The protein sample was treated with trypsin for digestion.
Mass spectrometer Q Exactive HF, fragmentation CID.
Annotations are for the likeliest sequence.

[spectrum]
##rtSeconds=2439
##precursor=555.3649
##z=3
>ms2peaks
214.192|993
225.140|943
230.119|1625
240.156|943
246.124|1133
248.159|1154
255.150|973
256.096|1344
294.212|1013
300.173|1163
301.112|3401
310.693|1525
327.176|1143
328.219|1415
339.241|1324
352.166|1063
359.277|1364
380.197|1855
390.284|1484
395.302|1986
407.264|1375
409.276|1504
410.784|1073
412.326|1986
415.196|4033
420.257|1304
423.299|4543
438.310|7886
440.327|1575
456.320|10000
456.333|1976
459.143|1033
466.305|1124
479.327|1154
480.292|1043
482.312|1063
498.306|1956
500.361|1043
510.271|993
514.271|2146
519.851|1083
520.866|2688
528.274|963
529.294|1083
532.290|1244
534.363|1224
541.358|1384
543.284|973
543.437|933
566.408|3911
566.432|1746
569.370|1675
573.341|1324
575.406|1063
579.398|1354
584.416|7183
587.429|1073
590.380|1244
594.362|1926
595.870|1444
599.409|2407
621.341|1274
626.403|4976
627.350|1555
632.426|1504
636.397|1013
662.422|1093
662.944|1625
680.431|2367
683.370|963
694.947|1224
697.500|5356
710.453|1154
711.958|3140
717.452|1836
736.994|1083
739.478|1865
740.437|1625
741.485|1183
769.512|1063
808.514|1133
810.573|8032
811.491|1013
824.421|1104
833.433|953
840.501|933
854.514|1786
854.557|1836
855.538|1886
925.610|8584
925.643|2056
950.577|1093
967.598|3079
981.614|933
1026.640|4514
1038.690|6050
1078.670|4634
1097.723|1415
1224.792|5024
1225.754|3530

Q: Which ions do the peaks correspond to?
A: 214.192 (a2), 339.241 (internal-LKP), 412.326 (a4), 415.196 (internal-WLD), 423.299 (b4-NH3), 438.310 (y4-H2O), 440.327 (b4), 456.320 (y4), 498.306 (internal-IVVW), 519.851 (y9++), 584.416 (y5), 626.403 (b5), 662.422 (y11++), 697.500 (y6), 711.958 (y12++), 739.478 (b6), 810.573 (y7), 854.514 (b7), 925.610 (y8), 950.577 (b8-NH3), 967.598 (b8), 1038.690 (y9), 1224.792 (y10)

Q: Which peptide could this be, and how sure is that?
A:
1) KIVVWLDLLKPIVK (0.99)